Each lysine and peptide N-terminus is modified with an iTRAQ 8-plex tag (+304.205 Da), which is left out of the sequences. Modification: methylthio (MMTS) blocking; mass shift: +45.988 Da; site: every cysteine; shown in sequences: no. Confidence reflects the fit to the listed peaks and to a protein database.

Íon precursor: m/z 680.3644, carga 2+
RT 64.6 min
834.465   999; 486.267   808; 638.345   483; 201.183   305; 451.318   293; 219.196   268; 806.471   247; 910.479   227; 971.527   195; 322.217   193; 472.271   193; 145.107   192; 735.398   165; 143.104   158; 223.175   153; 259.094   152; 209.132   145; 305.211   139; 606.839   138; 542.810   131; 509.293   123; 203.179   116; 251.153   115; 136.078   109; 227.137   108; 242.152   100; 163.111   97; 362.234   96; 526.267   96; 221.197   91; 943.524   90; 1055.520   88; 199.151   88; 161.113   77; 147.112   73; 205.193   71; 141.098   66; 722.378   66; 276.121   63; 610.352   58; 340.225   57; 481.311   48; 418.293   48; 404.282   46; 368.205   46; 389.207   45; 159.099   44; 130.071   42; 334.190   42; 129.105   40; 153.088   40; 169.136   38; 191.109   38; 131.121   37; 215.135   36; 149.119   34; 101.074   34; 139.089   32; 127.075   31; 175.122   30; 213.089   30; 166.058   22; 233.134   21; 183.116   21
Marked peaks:
276.121: y_2
389.207: y_3
526.267: y_4
722.378: y_6
362.234: b_1
638.345: b_3
735.398: b_4
834.465: b_5
971.527: b_6
486.267: b_6 2+
542.810: b_7 2+
606.839: b_8 2+
259.094: y_2-NH3
481.311: a_2
610.352: a_3
806.471: a_5
242.152: internal IQ
251.153: internal HI
334.190: internal PVH
305.211: whole tag
Leading candidate: GFEPVHIQE - secure, 99%
PTMs: only the fixed ones
Precursor mass error: +0.4 ppm
Matched intensity: 51%
Bonds covered: 7 of 8
Order not fixed by the main ion series: F2-E3

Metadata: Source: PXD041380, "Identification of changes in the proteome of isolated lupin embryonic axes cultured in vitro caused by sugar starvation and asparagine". The study's record names Lupinus albus and Lupinus mutabilis. Recorded for this sample: material: embryonic axes; time: 96 h in vitro culture; medium: Heller medium. Proteolytic enzyme: trypsin. Spectrometer: Q Exactive.